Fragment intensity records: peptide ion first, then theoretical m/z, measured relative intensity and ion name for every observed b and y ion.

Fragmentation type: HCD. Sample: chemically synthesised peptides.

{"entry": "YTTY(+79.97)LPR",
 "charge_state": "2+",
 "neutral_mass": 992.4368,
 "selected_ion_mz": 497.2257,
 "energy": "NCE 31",
 "ms2": [[175.119,0.05,"y1"],[265.118,0.10,"b2"],[272.172,0.16,"y2"],[365.170,0.08,"y5 2+"],[385.256,0.10,"y3"],[415.694,0.04,"y6 2+"],[628.285,0.30,"y4"],[729.333,1.00,"y5"],[830.381,0.43,"y6"]]}

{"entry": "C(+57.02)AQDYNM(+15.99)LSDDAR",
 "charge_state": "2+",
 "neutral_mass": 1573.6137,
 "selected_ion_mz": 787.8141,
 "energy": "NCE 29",
 "ms2": [[175.119,0.45,"y1"],[232.075,0.80,"b2"],[246.156,1.00,"y2"],[360.134,0.60,"b3"],[361.183,0.40,"y3"],[475.161,0.35,"b4"],[476.210,0.15,"y4"],[563.242,1.00,"y5"],[672.280,0.10,"y11 2+"],[676.326,0.95,"y6"],[823.361,0.55,"y7"],[937.404,0.70,"y8"],[1100.468,0.65,"y9"],[1215.495,0.85,"y10"],[1343.553,0.40,"y11"]]}

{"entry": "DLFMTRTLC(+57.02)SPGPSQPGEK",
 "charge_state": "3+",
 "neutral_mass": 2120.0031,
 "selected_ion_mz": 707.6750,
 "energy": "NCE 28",
 "ms2": [[147.113,0.07,"y1"],[229.118,0.44,"b2"],[371.690,0.15,"y7 2+"],[376.187,0.22,"b3"],[430.230,0.44,"y4"],[448.727,1.00,"y9 2+"],[492.243,0.20,"y10 2+"],[558.288,0.02,"y5"],[613.289,0.02,"b10 2+"],[690.326,0.03,"b12 2+"],[742.373,0.34,"y7"],[757.375,0.09,"y14 2+"],[799.394,0.44,"y8"],[807.899,0.44,"y15 2+"],[865.424,0.15,"b7"],[873.419,0.79,"y16 2+"],[896.447,0.85,"y9"],[923.435,0.07,"b17 2+"],[946.953,0.98,"y17 2+"],[978.508,0.21,"b8"],[983.479,0.20,"y10"],[1138.538,0.14,"b9"],[1143.510,0.03,"y11"],[1225.570,0.31,"b10"],[1379.645,0.03,"b12"]]}

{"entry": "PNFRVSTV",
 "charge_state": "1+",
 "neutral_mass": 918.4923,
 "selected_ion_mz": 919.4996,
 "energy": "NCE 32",
 "ms2": [[212.103,0.46,"b2"],[219.134,0.07,"y2"],[359.171,0.31,"b3"],[515.273,1.00,"b4"],[614.341,0.14,"b5"],[701.373,0.14,"b6"],[708.404,0.26,"y6"],[802.421,0.36,"b7"],[822.447,0.09,"y7"]]}

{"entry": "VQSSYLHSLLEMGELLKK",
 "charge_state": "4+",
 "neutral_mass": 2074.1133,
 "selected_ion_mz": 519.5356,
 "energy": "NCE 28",
 "ms2": [[147.113,0.11,"y1"],[228.134,0.51,"b2"],[251.192,0.06,"y4 2+"],[275.208,0.12,"y2"],[315.166,0.03,"b3"],[315.713,0.02,"y5 2+"],[344.224,0.11,"y6 2+"],[388.292,0.12,"y3"],[409.744,0.26,"y7 2+"],[451.722,0.01,"b8 2+"],[466.599,0.04,"y12 3+"],[474.265,0.08,"y8 2+"],[501.376,0.18,"y4"],[504.294,0.04,"y13 3+"],[508.264,0.03,"b9 2+"],[530.807,0.08,"y9 2+"],[558.648,0.10,"y14 3+"],[564.806,0.03,"b10 2+"],[587.349,0.03,"y10 2+"],[587.659,0.13,"y15 3+"],[616.669,1.00,"y16 3+"],[629.327,0.08,"b11 2+"],[630.419,0.11,"y5"],[630.865,0.13,"y11 2+"],[659.356,0.09,"y17 3+"],[687.440,0.57,"y6"],[699.395,0.26,"y12 2+"],[723.358,0.01,"b13 2+"],[755.937,0.13,"y13 2+"],[787.880,0.01,"b14 2+"],[818.480,0.30,"y7"],[837.468,0.16,"y14 2+"],[880.984,0.07,"y15 2+"],[924.500,0.04,"y16 2+"],[947.523,0.18,"y8"],[1015.521,0.02,"b9"],[1060.607,0.06,"y9"],[1173.691,0.01,"y10"],[1260.723,0.02,"y11"]]}

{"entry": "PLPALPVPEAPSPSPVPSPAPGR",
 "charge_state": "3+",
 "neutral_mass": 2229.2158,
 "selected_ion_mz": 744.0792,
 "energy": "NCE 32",
 "ms2": [[175.119,0.11,"y1"],[211.144,0.20,"b2"],[249.145,0.08,"y5 2+"],[308.197,0.05,"b3"],[329.193,0.08,"y3"],[341.188,0.25,"y7 2+"],[379.234,0.21,"b4"],[400.230,0.02,"y4"],[439.248,0.06,"y9 2+"],[492.318,0.26,"b5"],[497.283,0.26,"y5"],[531.291,0.09,"y11 2+"],[574.807,0.02,"y12 2+"],[584.315,0.08,"y6"],[589.371,0.13,"b6"],[623.333,0.08,"y13 2+"],[658.852,0.04,"y14 2+"],[681.368,1.00,"y7"],[688.439,0.26,"b7"],[771.899,0.11,"y16 2+"],[780.436,0.06,"y8"],[821.433,0.01,"y17 2+"],[877.489,0.29,"y9"],[914.535,0.05,"b9"],[964.521,0.07,"y10"],[985.572,0.08,"b10"],[1010.547,0.08,"y21 2+"],[1061.574,0.20,"y11"],[1148.606,0.06,"y12"],[1169.656,0.04,"b12"],[1245.659,0.13,"y13"],[1316.696,0.02,"y14"],[1353.741,0.04,"b14"]]}

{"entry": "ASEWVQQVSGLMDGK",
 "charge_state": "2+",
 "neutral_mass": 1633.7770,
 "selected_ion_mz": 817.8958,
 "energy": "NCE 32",
 "ms2": [[147.113,0.18,"y1"],[159.076,0.14,"b2"],[204.134,0.50,"y2"],[288.119,0.38,"b3"],[319.161,0.37,"y3"],[450.202,0.45,"y4"],[474.198,0.42,"b4"],[563.286,0.13,"y5"],[573.267,0.31,"b5"],[620.307,0.45,"y6"],[701.325,0.10,"b6"],[707.339,1.00,"y7"],[806.408,0.69,"y8"],[829.384,0.10,"b7"],[934.466,0.47,"y9"],[1062.525,0.77,"y10"],[1161.593,0.59,"y11"],[1347.673,0.17,"y12"]]}

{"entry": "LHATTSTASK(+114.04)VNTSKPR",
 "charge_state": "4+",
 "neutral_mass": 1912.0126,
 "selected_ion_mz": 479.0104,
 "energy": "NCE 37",
 "ms2": [[175.119,0.20,"y1"],[251.150,0.53,"b2"],[272.172,0.62,"y2"],[322.187,0.31,"b3"],[400.267,0.26,"y3"],[423.235,0.14,"b4"],[487.299,0.32,"y4"],[565.817,0.34,"y9 2+"],[588.346,0.41,"y5"],[601.336,0.21,"y10 2+"],[611.315,0.15,"b6"],[702.389,1.00,"y6"],[712.362,0.10,"b7"],[801.458,0.88,"y7"]]}